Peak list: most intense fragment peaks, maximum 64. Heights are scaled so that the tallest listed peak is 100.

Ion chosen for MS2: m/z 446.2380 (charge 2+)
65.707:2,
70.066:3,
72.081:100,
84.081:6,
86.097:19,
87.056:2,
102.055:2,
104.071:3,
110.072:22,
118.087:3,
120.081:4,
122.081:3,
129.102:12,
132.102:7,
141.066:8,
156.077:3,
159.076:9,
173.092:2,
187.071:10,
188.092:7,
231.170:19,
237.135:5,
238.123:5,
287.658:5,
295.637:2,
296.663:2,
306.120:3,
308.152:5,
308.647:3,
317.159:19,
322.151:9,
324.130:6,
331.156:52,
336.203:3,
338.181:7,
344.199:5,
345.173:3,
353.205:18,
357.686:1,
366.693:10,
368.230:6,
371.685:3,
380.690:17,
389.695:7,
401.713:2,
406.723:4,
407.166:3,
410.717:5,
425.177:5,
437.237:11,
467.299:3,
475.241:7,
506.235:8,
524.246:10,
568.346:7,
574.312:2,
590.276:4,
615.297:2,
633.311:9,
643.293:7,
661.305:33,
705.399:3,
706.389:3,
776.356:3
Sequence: ADHTVHVL
Confidence in the match: 0.99
Formula: C39H62N12O12; Calculated mass: 890.4610 Da; Error: +0.5 ppm; Share of listed intensity explained: 76%; Bonds covered: 7 of 7; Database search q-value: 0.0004
Marked peaks:
72.081,V immonium
331.156,b6^2
661.305,b6
110.072,H immonium
86.097,L/I immonium
231.170,y2
353.205,y6^2
380.690,b7^2
437.237,prec-H2O^2
524.246,b5
187.071,b2
322.151,b6-H2O^2
633.311,a6
159.076,a2
506.235,b5-H2O
568.346,y5
643.293,b6-H2O
338.181,HTV internal
475.241,HTVH internal
132.102,y1
368.230,y3
324.130,b3
425.177,b4
344.199,y6-H2O^2
410.717,y7^2
237.135,VH internal
371.685,b7-H2O^2
705.399,y6
407.166,b4-H2O
306.120,b3-H2O
336.203,VHV internal
467.299,y4
401.713,y7-H2O^2

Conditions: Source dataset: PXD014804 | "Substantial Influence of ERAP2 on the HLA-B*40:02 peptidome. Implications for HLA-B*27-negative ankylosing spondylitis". The sample was obtained from Homo sapiens. Recorded for this sample: strain: HMy2.C1R transfected with HLA-B*40:02; material: B lymphoblastoid cells; extract: HLA class I-bound peptides (W6/32 immunoaffinity, acid elution). Protease: none. Fragmentation was carried out by HCD, with Q Exactive as the instrument.